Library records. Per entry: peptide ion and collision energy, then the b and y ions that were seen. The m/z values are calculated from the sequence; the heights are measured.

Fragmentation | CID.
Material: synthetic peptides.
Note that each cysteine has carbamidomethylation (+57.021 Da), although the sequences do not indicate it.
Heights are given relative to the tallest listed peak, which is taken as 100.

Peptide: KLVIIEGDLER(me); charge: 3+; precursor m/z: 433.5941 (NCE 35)
868.514 : 7% "b8"
753.487 : 4% "b7"
732.352 : 16% "y6"
696.465 : 30% "b6"
603.310 : 74% "y5"
585.840 : 9% "y10++"
567.423 : 58% "b5"
555.824 : 7% "b10++"
546.288 : 20% "y4"
529.298 : 10% "y9++"
491.303 : 21% "b9++"
479.764 : 10% "y8++"
454.339 : 52% "b4"
423.222 : 23% "y7++"
377.247 : 22% "b7++"
366.680 : 57% "y6++"
348.736 : 100% "b6++"
341.255 : 17% "b3"
318.177 : 39% "y2"
302.158 : 50% "y5++"
284.215 : 30% "b5++"
273.648 : 6% "y4++"
242.186 : 3% "b2"
227.673 : 3% "b4++"
216.134 : 10% "y3++"
189.135 : 20% "y1"
171.131 : 1% "b3++"

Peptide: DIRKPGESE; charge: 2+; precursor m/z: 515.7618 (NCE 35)
796.431 : 2% "b7"
646.304 : 2% "y6"
458.248 : 100% "y8++"
442.235 : 5% "b8++"
401.706 : 3% "y7++"
398.719 : 7% "b7++"
385.219 : 4% "b3"
235.092 : 2% "y2"

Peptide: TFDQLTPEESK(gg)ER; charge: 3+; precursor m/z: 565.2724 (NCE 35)
1202.601 : 1% "y9"
1089.517 : 3% "y8"
988.469 : 19% "y7"
932.436 : 1% "b8"
796.881 : 5% "y12++"
762.374 : 9% "y5"
760.349 : 2% "b12++"
723.347 : 100% "y11++"
706.341 : 17% "b6"
695.828 : 2% "b11++"
665.833 : 11% "y10++"
633.331 : 8% "y4"
605.293 : 9% "b5"
601.804 : 9% "y9++"
546.299 : 26% "y3"
545.262 : 36% "y8++"
494.738 : 74% "y7++"
492.209 : 7% "b4"
446.212 : 2% "y6++"
381.691 : 2% "y5++"
364.150 : 6% "b3"
317.169 : 3% "y4++"
304.162 : 5% "y2"
249.123 : 17% "b2"
175.119 : 2% "y1"

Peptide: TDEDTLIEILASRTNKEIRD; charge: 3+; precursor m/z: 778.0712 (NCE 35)
1214.615 : 2% "b11"
1143.578 : 4% "b10"
1118.591 : 1% "y9"
1116.079 : 16% "y19++"
1058.566 : 100% "y18++"
1031.559 : 15% "y8"
1030.494 : 4% "b9"
1022.034 : 2% "b18++"
994.045 : 60% "y17++"
965.492 : 15% "b17++"
936.531 : 48% "y16++"
917.410 : 4% "b8"
900.971 : 3% "b16++"
886.007 : 53% "y15++"
875.458 : 4% "y7"
836.923 : 1% "b15++"
829.465 : 91% "y14++"
788.367 : 2% "b7"
729.378 : 3% "b13++"
708.402 : 25% "y12++"
675.283 : 9% "b6"
660.367 : 2% "y5"
651.860 : 21% "y11++"
595.318 : 13% "y10++"
562.199 : 5% "b5"
559.799 : 10% "y9++"
532.273 : 3% "y4"
516.283 : 6% "y8++"
461.151 : 5% "b4"
438.233 : 1% "y7++"
403.230 : 10% "y3"
346.124 : 2% "b3"
290.146 : 1% "y2"

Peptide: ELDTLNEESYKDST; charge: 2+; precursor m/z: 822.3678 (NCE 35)
1524.670 : 2% "b13"
1437.638 : 18% "b12"
1401.602 : 11% "y12"
1322.611 : 16% "b11"
1286.575 : 10% "y11"
1194.516 : 17% "b10"
1185.527 : 12% "y10"
1072.443 : 51% "y9"
1031.453 : 9% "b9"
958.400 : 19% "y8"
944.421 : 15% "b8"
829.357 : 7% "y7"
762.839 : 100% "b13++"
757.846 : 6% "y13++"
719.323 : 24% "b12++"
701.304 : 33% "y12++"
700.315 : 41% "y6"
686.336 : 11% "b6"
661.809 : 2% "b11++"
643.791 : 4% "y11++"
613.283 : 27% "y5"
572.293 : 12% "b5"
536.725 : 20% "y9++"
459.209 : 7% "b4"
450.219 : 36% "y4"
415.182 : 3% "y7++"
358.161 : 3% "b3"
322.124 : 3% "y3"
243.134 : 2% "b2"

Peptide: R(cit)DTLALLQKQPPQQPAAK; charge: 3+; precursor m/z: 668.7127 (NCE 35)
1168.668 : 8% "b10"
1040.610 : 5% "b9"
964.521 : 4% "y9"
929.513 : 4% "b17++"
924.023 : 10% "y17++"
912.515 : 3% "b8"
893.994 : 2% "b16++"
866.509 : 25% "y16++"
858.476 : 6% "b15++"
836.462 : 100% "y8"
815.986 : 17% "y15++"
809.949 : 4% "b14++"
784.456 : 3% "b7"
759.444 : 45% "y14++"
745.920 : 1% "b13++"
739.410 : 28% "y7"
723.925 : 37% "y13++"
642.357 : 6% "y6"
633.364 : 6% "b11++"
610.841 : 31% "y11++"
584.838 : 16% "b10++"
558.288 : 2% "b5"
546.812 : 15% "y10++"
520.809 : 14% "b9++"
514.298 : 4% "y5"
487.251 : 2% "b4"
482.764 : 3% "y9++"
418.735 : 76% "y8++"
386.240 : 9% "y4"
374.167 : 2% "b3"
370.208 : 13% "y7++"
273.119 : 1% "b2"
257.653 : 1% "y5++"
218.150 : 1% "y2"

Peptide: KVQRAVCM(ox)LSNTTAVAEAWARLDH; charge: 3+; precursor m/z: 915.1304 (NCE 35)
1576.793 : 5% "b14"
1440.723 : 3% "y13"
1404.709 : 2% "b12"
1339.675 : 6% "y12"
1303.661 : 6% "b11"
1294.657 : 100% "b23++"
1238.628 : 15% "y11"
1237.144 : 8% "b22++"
1194.581 : 2% "y21++"
1189.618 : 3% "b10"
1180.602 : 26% "b21++"
1167.591 : 20% "y10"
1116.530 : 2% "y20++"
1102.586 : 15% "b9"
1068.522 : 38% "y9"
1067.033 : 12% "b19++"
1031.478 : 3% "y18++"
997.485 : 25% "y8"
989.502 : 3% "b8"
973.993 : 11% "b18++"
938.474 : 14% "b17++"
877.945 : 12% "y16++"
873.953 : 20% "b16++"
868.442 : 29% "y7"
842.466 : 15% "b7"
838.435 : 32% "b15++"
821.403 : 3% "y15++"
797.405 : 32% "y6"
788.900 : 17% "b14++"
777.887 : 3% "y14++"
753.382 : 14% "b13++"
720.865 : 2% "y13++"
702.858 : 9% "b12++"
682.436 : 6% "b6"
670.341 : 5% "y12++"
652.334 : 5% "b11++"
611.326 : 15% "y5"
595.313 : 5% "b10++"
584.299 : 5% "y10++"
583.367 : 3% "b5"
551.797 : 3% "b9++"
540.289 : 9% "y4"
534.765 : 3% "y9++"
495.255 : 3% "b8++"

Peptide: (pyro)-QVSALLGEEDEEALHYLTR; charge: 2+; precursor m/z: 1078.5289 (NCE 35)
1981.939 : 7% "b18"
1880.891 : 10% "b17"
1787.881 : 1% "y15"
1767.807 : 13% "b16"
1674.797 : 23% "y14"
1604.744 : 27% "b15"
1561.713 : 100% "y13"
1504.691 : 15% "y12"
1467.685 : 6% "b14"
1375.649 : 46% "y11"
1354.601 : 7% "b13"
1283.564 : 8% "b12"
1246.606 : 42% "y10"
1154.521 : 8% "b11"
1131.579 : 50% "y9"
1025.479 : 57% "b10"
1023.013 : 18% "y18++"
1002.537 : 29% "y8"
991.473 : 11% "b18++"
973.479 : 21% "y17++"
940.949 : 5% "b17++"
929.963 : 17% "y16++"
910.452 : 10% "b9"
894.444 : 32% "y15++"
884.407 : 5% "b16++"
873.494 : 56% "y7"
837.902 : 26% "y14++"
802.457 : 37% "y6"
781.409 : 46% "b8"
752.849 : 8% "y12++"
689.373 : 84% "y5"
688.328 : 9% "y11++"
652.366 : 9% "b7"
623.807 : 4% "y10++"
595.345 : 27% "b6"
566.293 : 16% "y9++"
552.314 : 40% "y4"
482.261 : 37% "b5"
389.251 : 12% "y3"
369.177 : 25% "b4"

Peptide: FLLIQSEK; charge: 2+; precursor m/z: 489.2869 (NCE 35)
831.461 : 2% "b7"
830.498 : 3% "y7"
717.414 : 100% "y6"
615.386 : 2% "b5"
604.330 : 32% "y5"
415.753 : 3% "y7++"
374.244 : 15% "b3"
363.187 : 6% "y3"
359.211 : 2% "y6++"
261.160 : 39% "b2"

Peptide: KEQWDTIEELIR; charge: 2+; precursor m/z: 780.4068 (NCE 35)
1431.711 : 45% "y11"
1385.695 : 11% "b11"
1302.669 : 50% "y10"
1272.611 : 7% "b10"
1174.610 : 79% "y9"
1159.527 : 11% "b9"
1030.484 : 12% "b8"
988.531 : 89% "y8"
901.441 : 10% "b7"
873.504 : 100% "y7"
788.357 : 3% "b6"
772.456 : 27% "y6"
716.359 : 3% "y11++"
693.351 : 1% "b11++"
687.310 : 37% "b5"
659.372 : 54% "y5"
651.838 : 3% "y10++"
636.809 : 2% "b10++"
587.809 : 1% "y9++"
580.267 : 2% "b9++"
572.283 : 7% "b4"
530.330 : 36% "y4"
401.287 : 18% "y3"
386.203 : 6% "b3"
288.203 : 5% "y2"
258.145 : 6% "b2"